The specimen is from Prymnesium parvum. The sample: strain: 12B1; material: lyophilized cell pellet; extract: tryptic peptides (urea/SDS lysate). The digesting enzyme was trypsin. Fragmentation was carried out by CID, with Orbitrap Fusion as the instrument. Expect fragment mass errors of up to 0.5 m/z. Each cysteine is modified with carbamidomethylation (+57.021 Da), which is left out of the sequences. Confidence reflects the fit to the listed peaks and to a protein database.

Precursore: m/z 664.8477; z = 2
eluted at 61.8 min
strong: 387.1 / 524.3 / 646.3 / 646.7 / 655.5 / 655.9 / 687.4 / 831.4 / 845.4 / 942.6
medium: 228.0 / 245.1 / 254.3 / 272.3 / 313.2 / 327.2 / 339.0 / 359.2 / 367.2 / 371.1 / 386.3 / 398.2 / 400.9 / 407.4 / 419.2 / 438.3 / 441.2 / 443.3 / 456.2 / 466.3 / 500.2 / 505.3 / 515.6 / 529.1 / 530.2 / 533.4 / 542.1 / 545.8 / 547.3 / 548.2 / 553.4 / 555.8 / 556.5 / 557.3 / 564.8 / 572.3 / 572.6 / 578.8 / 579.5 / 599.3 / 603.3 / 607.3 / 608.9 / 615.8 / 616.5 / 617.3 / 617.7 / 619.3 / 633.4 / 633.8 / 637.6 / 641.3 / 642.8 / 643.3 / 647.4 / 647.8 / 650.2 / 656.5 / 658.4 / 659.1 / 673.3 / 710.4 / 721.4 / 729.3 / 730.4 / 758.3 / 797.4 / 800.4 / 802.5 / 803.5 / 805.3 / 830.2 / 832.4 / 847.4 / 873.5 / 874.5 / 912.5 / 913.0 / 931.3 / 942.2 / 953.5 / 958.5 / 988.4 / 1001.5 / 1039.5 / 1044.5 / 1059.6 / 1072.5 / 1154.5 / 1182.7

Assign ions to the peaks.
655.5,precursor-H2O(2+)
845.4,y7
687.4,y5
387.1,y3
942.6,b9
524.3,y4
758.3,y6
1059.6,y9
1039.5,b10
958.5,y8
553.4,b6-H2O
466.3,b5-H2O
1154.5,b11

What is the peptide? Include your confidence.
#1 GLVTLSAYHPDR: 0.99

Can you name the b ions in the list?
b9, b10 and b11.

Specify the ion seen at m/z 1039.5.
m/z 1039.5 is b10: the first 10 residues (GLVTLSAYHP), charge 1+.

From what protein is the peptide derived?
26S proteasome non-ATPase regulatory subunit 2 homolog (AB1Y20_005134, A0AB34J3F8), residues 776 to 787.